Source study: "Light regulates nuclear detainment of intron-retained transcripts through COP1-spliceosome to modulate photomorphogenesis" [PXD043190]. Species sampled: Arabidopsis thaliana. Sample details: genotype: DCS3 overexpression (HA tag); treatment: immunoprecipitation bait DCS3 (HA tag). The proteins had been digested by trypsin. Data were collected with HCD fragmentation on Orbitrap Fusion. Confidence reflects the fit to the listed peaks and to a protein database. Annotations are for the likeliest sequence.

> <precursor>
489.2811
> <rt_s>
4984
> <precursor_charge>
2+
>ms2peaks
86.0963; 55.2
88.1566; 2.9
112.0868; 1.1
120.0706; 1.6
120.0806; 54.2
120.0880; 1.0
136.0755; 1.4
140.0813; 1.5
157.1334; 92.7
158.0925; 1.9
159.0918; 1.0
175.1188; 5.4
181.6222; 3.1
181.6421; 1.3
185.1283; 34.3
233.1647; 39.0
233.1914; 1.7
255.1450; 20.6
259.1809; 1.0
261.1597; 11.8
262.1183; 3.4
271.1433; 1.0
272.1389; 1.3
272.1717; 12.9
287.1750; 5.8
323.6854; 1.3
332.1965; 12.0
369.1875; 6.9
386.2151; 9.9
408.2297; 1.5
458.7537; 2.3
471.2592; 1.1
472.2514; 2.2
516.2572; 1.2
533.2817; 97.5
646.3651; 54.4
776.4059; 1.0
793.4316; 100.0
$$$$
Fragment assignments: 86.0963 (immonium L/I); 112.0868 (immonium R-NH3); 120.0806 (immonium F); 157.1334 (a2); 158.0925 (y1-NH3); 175.1188 (y1); 185.1283 (b2); 233.1647 (internal IF-CO); 255.1450 (y2-NH3); 261.1597 (internal IF); 262.1183 (internal FN); 272.1717 (y2); 323.6854 (y5++); 332.1965 (b3); 369.1875 (y3-NH3); 386.2151 (y3); 408.2297 (internal FIF); 472.2514 (internal IFNP); 516.2572 (y4-NH3); 533.2817 (y4); 646.3651 (y5); 776.4059 (y6-NH3); 793.4316 (y6)
Assignment: AIFIFNPR
Match confidence: confident, 99%
PTMs: none
Formula: C48H72N12O10
Monoisotopic mass: 976.5494 Da
Mass error: -1.8 ppm
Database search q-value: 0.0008
Observed mass: 976.548 Da
Specificity: one end was not made by the enzyme